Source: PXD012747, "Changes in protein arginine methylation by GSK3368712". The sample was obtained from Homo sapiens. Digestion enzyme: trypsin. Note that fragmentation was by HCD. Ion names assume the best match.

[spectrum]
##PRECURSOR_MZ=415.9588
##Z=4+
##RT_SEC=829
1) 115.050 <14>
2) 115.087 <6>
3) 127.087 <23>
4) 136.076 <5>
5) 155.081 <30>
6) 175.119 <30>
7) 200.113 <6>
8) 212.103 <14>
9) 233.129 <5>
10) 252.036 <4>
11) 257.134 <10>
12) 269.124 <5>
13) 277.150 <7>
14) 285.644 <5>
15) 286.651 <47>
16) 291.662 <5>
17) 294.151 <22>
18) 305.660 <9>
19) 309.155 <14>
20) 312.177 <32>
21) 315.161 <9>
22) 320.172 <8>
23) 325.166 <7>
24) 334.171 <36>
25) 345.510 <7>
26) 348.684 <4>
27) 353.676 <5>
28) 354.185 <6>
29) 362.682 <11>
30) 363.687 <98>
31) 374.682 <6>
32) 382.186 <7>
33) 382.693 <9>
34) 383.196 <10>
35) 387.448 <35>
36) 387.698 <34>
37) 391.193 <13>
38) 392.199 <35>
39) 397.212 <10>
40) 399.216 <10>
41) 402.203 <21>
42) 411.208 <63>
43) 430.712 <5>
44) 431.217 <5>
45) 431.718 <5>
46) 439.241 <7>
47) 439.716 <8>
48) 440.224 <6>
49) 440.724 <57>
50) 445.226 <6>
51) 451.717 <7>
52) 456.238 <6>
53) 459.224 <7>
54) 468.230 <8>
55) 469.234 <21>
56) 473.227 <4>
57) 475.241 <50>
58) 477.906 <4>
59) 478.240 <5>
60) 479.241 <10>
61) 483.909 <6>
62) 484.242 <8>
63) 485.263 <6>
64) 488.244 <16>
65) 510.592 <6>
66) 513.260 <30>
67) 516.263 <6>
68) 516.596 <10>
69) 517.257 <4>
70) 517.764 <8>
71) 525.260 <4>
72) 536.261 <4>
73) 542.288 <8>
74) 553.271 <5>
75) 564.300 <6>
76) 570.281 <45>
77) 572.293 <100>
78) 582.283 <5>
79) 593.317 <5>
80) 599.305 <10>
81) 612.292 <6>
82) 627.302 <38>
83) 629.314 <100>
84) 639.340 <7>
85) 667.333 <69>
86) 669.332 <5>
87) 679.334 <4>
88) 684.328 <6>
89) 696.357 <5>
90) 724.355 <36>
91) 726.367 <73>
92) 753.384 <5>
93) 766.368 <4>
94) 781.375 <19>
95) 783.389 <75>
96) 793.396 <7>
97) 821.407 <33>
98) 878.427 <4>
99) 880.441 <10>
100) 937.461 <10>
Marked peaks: y(1) +R 175.119 | y(2) +H 312.177 | y(3) +Y 475.241 | y(4) +P 572.293 | y(4) 2+ 286.651 | y(5) +G 629.314 | y(5) 2+ 315.161 | y(6) +P 726.367 | y(6) 2+ 363.687 | y(7) +G 783.389 | y(7) 2+ 392.199 | y(8) +P 880.441 | y(8) 2+ 440.724 | y(8) 3+ 294.151 | y(9) +G 937.461 | y(9) 2+ 469.234 | y(10) 2+ +P 517.764 | y(10) 3+ 345.510 | y(14) 3+ 483.909 | y(15) 3+ +P 516.263 | y(15) 4+ 387.448 | b(2) +GG 115.050 | b(3) +P 212.103 | b(5) +MR[Methyl] 513.260 | b(5) 2+ 257.134 | b(6) +G 570.281 | b(6) 2+ 285.644 | b(7) +G 627.302 | b(8) +P 724.355 | b(8) 2+ 362.682 | b(9) +G 781.375 | b(9) 2+ 391.193 | b(10) +P 878.427 | b(10) 2+ 439.716 | b(11) 2+ +G 468.230 | y(5)-NH3 612.292 | y(7)-NH3 766.368 | b(8)-H2O 2+ 353.676 | b(9)-H2O 2+ 382.186 | b(10)-H2O 2+ 430.712 | b(11)-H2O 2+ 459.224 | b(13)-H2O 2+ 536.261 | a(5) 485.263 | a(6) 542.288 | a(7) 599.305 | a(8) 696.357 | a(9) 753.384 | GP-CO internal 127.087 | GP internal 155.081 | GGPG internal 269.124 | GPGP internal 309.155 | PMR[Methyl] internal 399.216 | GPMR[Methyl] internal 456.238 | immonium Y 136.076 | y(15) 4+ 13C 387.698 | b(10)-H2O 2+ 13C 431.217 | b(10)-H2O 2+ 13C2 431.718 | y(14) 3+ 13C 484.242 | y(15) 3+ 13C 516.596
Ranked matches:
#1 GGPMR[Methyl]GGPGPGPGPYHR (high, 99%)
Cleavages seen: 14 of 16; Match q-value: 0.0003; Protein: Serine/threonine-protein phosphatase 1 regulatory subunit 10 (PPP1R10, Q96QC0); Residues: 689-705; Taxon: Homo sapiens; Observed mass: 1659.806 Da; Order not shown by the fragments: M4-R5